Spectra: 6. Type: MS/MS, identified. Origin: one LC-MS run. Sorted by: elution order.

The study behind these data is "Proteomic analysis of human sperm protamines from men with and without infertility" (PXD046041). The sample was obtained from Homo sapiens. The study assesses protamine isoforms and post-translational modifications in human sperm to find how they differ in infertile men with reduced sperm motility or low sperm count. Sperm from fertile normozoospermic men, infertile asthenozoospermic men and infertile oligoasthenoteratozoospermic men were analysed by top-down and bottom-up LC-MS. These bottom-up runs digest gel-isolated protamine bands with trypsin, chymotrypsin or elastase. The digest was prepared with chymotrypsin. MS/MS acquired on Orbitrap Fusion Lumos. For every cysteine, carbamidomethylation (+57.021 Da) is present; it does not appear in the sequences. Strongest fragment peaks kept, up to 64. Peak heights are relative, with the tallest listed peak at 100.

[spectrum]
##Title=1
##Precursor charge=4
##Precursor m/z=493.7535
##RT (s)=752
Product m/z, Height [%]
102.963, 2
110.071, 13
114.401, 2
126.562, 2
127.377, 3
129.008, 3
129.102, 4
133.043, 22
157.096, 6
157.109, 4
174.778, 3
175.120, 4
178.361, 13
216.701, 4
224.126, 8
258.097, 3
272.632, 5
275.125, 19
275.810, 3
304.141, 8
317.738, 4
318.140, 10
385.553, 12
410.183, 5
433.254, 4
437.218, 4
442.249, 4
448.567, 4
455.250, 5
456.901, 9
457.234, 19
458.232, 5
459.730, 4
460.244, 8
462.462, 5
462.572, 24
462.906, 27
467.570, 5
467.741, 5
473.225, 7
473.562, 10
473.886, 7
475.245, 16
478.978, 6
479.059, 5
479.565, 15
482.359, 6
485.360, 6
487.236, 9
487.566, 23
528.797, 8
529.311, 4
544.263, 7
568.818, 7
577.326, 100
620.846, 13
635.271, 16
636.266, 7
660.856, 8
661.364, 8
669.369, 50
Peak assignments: 175.120 = y1 | 528.797 = y9(2+) | 577.326 = y10(2+) | 620.846 = y11(2+) | 669.369 = y12(2+) | 275.125 = b2 | 475.245 = b4 | 635.271 = b5 | 318.140 = b5(2+) | 410.183 = b7(2+) | 157.109 = y1-18 | 568.818 = y10-17(2+) | 660.856 = y12-17(2+) | 457.234 = b4-18 | 110.071 = imm(H) | 133.043 = imm(C(cam)) | 661.364 = y12-17(2+) M+1
Proposed peptide: HHSICPSPGNKERISPR
Confidence in the match: 0.90
Modifications: only the fixed ones | Protein match: A-kinase anchor protein 4 (AKAP4, Q5JQC9)

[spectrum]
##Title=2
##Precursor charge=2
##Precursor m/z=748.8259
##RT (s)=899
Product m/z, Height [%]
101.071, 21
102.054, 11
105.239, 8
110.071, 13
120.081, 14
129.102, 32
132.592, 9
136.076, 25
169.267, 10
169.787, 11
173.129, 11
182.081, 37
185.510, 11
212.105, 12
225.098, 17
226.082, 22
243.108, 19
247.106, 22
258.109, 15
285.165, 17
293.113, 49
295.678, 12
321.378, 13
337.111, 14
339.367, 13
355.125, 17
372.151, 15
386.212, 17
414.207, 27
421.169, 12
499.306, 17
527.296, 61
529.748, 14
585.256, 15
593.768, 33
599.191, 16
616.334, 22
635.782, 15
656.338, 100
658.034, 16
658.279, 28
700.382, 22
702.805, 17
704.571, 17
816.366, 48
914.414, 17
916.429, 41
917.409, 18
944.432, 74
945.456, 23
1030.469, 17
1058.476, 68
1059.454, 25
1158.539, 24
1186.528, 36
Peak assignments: 182.081 = y1 | 285.165 = b2 | 414.207 = b3 | 527.296 = b4 | 656.338 = b5 | 816.366 = b6 | 944.432 = b7 | 1058.476 = b8 | 529.748 = b8(2+) | 1186.528 = b9 | 593.768 = b9(2+) | 658.279 = b10(2+) | 293.113 = y2-18 | 421.169 = y3-18 | 585.256 = b9-17(2+) | 386.212 = a3 | 916.429 = a7 | 1030.469 = a8 | 1158.539 = a9 | 243.108 = int(QN) | 258.109 = int(QE) | 372.151 = int(NQE) | 101.071 = imm(Q) | 102.054 = imm(E) | 136.076 = imm(Y)
Proposed peptide: RQEIECQNQEY
Confidence in the match: 0.99
Modifications: only the fixed ones | Protein match: Keratin, type I cytoskeletal 9 (KRT9, P35527)

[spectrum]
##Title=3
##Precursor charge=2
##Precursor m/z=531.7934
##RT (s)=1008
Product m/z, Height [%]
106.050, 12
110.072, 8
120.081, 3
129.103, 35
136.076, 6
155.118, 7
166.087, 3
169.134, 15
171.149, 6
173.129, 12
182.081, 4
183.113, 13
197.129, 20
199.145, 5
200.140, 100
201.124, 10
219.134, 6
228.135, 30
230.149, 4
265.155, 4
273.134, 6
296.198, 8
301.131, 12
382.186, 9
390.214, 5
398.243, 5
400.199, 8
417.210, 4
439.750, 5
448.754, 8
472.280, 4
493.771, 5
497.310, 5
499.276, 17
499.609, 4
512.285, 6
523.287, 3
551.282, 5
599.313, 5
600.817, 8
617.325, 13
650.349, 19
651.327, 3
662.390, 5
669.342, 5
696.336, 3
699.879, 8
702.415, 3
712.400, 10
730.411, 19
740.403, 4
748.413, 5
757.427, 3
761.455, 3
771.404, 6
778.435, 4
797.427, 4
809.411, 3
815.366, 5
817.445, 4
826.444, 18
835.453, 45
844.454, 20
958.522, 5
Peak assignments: 106.050 = y1 | 219.134 = y2 | 778.435 = y8 | 835.453 = y9 | 228.135 = b2 | 757.427 = b8 | 844.454 = b9 | 201.124 = y2-18 | 817.445 = y9-18 | 740.403 = b8-17 | 826.444 = b9-18 | 200.140 = a2 | 523.287 = precursor-17(2+)
Proposed peptide: NLGGSKSISIS
Confidence in the match: 0.90
Modifications: none

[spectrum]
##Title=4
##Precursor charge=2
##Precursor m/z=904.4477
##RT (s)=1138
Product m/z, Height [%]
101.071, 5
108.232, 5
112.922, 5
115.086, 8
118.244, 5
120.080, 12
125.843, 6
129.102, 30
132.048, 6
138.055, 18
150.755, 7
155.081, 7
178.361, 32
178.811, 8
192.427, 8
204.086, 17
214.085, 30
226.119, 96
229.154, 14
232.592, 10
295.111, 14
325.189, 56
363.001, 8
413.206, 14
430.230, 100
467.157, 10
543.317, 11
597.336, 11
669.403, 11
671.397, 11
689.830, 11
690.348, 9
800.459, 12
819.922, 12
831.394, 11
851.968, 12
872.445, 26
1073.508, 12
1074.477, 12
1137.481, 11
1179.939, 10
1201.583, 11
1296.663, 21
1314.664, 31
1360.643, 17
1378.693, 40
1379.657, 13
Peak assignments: 430.230 = y4 | 543.317 = y5 | 671.397 = y6 | 800.459 = y7 | 295.111 = b2 | 467.157 = b4 | 1137.481 = b10 | 1378.693 = b12 | 689.830 = b12(2+) | 413.206 = y4-17 | 1201.583 = b11-64 | 1314.664 = b12-64 | 1360.643 = b12-18 | 872.445 = precursor-64(2+) | 325.189 = int(PQV) | 101.071 = imm(Q) | 120.080 = imm(F)
Proposed peptide: FM(+15.99)GDKDGQLEKLPQVS
Confidence in the match: 0.90
Modifications: oxidation on M2 | Protein match: A-kinase anchor protein 4 (AKAP4, Q5JQC9)

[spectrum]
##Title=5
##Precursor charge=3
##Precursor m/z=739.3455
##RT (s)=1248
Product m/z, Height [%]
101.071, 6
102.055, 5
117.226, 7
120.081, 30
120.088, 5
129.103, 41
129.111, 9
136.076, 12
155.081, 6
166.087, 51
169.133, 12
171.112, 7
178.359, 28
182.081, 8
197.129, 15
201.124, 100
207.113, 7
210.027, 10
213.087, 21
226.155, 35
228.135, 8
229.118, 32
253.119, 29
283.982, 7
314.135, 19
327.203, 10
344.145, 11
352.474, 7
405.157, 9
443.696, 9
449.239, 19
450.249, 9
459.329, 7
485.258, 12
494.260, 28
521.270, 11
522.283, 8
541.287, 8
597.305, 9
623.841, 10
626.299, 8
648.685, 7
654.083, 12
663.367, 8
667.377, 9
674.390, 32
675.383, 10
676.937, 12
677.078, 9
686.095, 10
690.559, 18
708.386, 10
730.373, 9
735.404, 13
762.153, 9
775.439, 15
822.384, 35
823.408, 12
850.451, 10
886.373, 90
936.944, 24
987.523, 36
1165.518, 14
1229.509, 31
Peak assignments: 166.087 = y1 | 253.119 = y2 | 449.239 = y4 | 674.390 = y6 | 775.439 = y7 | 987.523 = y9 | 494.260 = y9(2+) | 936.944 = y17(2+) | 229.118 = b2 | 344.145 = b3 | 597.305 = b5 | 1229.509 = b11 | 485.258 = y9-18(2+) | 1165.518 = b11-64 | 201.124 = a2 | 169.133 = int(PV-28) | 197.129 = int(PV) | 213.087 = int(DP) | 226.155 = int(PK) | 314.135 = int(PDT) | 327.203 = int(TPK) | 120.081 = imm(F)
Proposed peptide: DLDPRPTM(+15.99)DGDPDTPKPVSF
Confidence in the match: 0.90
Modifications: oxidation on M8 | Protein match: Cathelicidin antimicrobial peptide (CAMP, P49913)

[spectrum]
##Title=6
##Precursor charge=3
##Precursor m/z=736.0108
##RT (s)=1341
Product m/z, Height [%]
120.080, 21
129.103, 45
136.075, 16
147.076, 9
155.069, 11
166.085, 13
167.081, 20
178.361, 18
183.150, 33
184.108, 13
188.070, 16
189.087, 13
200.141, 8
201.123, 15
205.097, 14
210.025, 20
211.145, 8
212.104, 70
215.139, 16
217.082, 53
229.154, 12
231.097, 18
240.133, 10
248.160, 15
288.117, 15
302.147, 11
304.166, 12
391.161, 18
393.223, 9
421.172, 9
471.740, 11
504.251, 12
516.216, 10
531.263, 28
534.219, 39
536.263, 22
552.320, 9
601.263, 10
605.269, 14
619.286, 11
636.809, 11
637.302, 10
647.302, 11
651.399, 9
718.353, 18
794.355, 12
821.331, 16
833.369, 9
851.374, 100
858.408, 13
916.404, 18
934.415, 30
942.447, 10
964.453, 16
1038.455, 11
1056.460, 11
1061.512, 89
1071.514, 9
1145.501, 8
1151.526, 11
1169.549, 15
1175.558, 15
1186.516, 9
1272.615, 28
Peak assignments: 248.160 = y2 | 794.355 = y7 | 851.374 = y8 | 964.453 = y9 | 1061.512 = y10 | 531.263 = y10(2+) | 1175.558 = y11 | 1272.615 = y12 | 636.809 = y12(2+) | 217.082 = b2 | 288.117 = b3 | 821.331 = b8 | 934.415 = b9 | 1145.501 = b11 | 833.369 = y8-18 | 601.263 = b6-18 | 916.404 = b9-18 | 189.087 = a2 | 183.150 = int(IP-28) | 184.108 = int(PN-28) | 211.145 = int(IP) | 212.104 = int(PN) | 534.219 = int(PSFSD) | 647.302 = int(PSFSDI) | 120.080 = imm(F)
Proposed peptide: TDAPSFSDIPNPIGSENSEKT
Confidence in the match: 0.99
Modifications: none | Protein match: Alpha-S1-casein (CSN1S1, P02662)